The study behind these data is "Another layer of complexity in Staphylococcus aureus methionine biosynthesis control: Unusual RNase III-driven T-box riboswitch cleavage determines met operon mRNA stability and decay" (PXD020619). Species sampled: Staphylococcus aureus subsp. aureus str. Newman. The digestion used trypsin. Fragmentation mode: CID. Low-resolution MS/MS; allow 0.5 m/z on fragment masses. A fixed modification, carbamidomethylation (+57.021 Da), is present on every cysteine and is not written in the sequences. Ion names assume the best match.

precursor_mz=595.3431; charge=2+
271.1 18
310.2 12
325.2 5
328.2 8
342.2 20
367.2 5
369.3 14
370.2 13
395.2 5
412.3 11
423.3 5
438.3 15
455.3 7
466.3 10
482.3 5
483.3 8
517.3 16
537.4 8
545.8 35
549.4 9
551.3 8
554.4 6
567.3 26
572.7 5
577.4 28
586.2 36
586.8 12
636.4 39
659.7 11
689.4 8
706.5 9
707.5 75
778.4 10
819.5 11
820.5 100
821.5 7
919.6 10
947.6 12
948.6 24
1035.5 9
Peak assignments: 412.3 y4 | 549.4 y5 +H | 636.4 y6 +S | 707.5 y7 +A | 820.5 y8 +L | 919.6 y9 +V | 517.3 y10++ +N | 545.8 y11++ +G | 271.1 b3 +VGN | 483.3 b5 +VL | 554.4 b6 +A | 778.4 b8 +SH | 948.6 b10 +GL | 1035.5 b11 +S | 395.2 y4-NH3 | 466.3 b5-NH3 | 537.4 b6-NH3 | 342.2 a4 | 455.3 a5 | 586.2 p-H2O++ | 821.5 y8 isotope
Candidates, best first:
* VGNVLASHGLSK[Label:13C(6)15N(2)] [very high]
Mods: a heavy SILAC label on K12; Formula: C45[13C]6H88N14[15N]2O16; Theoretical neutral mass: 1188.6706 Da; Mass error: +0.9 ppm; Bond coverage: 10 of 11; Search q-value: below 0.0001; Protein's organism: Staphylococcus aureus